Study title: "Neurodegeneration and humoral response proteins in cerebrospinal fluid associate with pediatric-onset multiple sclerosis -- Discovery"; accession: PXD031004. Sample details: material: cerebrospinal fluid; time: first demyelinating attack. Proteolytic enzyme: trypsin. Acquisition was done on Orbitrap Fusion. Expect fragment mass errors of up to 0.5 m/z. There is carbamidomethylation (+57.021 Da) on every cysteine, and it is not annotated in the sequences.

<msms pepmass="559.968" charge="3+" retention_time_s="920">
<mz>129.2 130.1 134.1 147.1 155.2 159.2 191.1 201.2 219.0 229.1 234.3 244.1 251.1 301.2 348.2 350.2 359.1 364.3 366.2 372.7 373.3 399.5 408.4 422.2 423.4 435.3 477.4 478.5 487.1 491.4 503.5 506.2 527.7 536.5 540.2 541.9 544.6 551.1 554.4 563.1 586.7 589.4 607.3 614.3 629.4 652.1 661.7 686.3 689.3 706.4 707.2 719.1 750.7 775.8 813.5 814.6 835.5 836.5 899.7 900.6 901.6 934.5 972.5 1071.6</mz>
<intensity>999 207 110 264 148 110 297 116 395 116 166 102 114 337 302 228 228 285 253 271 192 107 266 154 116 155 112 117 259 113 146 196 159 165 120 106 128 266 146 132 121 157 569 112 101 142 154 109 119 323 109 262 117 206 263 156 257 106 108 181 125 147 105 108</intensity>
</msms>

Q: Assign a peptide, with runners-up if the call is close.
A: KLDHLHVEVTASNSK, 0.99

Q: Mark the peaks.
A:
  147.1 y_1
  234.3 y_2
  348.2 y_3
  435.3 y_4
  506.2 y_5
  706.4 y_7
  835.5 y_8
  934.5 y_9
  661.7 y_12^2
  719.1 y_13^2
  372.7 b_6^2
  422.2 b_7^2
  972.5 b_8
  487.1 b_8^2
  129.2 y_1-18
  689.3 y_7-17
  536.5 y_10^2 or b_9^2
  607.3 y_6 or b_5
  1071.6 b_9 or y_10
  707.2 y_7 M+1
  836.5 y_8 M+1